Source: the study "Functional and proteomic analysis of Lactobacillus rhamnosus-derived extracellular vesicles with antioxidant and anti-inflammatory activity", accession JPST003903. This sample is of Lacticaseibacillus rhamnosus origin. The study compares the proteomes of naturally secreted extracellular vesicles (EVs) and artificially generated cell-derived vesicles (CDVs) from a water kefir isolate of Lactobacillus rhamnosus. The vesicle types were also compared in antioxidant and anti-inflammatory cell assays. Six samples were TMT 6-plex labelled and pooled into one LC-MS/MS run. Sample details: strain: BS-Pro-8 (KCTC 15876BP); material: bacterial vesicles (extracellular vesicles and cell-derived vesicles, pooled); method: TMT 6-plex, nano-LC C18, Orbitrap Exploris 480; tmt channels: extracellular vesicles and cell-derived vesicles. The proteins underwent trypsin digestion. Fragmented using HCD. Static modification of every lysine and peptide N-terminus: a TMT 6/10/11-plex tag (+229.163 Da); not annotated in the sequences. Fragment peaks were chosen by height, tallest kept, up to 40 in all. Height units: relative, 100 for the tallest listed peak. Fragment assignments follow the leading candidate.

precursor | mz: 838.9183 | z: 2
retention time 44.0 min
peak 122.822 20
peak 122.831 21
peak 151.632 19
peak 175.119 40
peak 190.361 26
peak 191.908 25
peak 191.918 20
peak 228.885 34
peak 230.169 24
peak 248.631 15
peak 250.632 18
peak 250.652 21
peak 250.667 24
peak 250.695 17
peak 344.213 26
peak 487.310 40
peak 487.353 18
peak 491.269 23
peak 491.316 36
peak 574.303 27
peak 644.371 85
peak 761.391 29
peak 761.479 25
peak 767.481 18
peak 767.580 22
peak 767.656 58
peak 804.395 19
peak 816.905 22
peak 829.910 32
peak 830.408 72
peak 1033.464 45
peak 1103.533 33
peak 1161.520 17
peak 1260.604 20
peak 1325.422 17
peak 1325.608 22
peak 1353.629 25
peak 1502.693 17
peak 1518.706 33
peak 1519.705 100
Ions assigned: [(175.119, "y1+"), (230.169, "tag ion"), (344.213, "b1+"), (574.303, "b3+"), (644.371, "y5+"), (804.395, "b5+"), (829.910, "p-H2O++"), (830.408, "p-NH3++"), (1033.464, "b7+"), (1103.533, "y9+"), (1161.520, "b8+")]
Candidate sequences:
1. NTETENDQVLER | 99%
Modified residues: only the fixed ones; Theoretical neutral mass: 1675.8216 Da; Matched intensity: 35%; Bonds covered: 6 of 11; Protein: PIN/TRAM domain-containing protein (BWR10_11195, A0A0D6U697); Position in protein: 147-158; Organism: Lacticaseibacillus rhamnosus; Precursor neutral mass: 1675.822 Da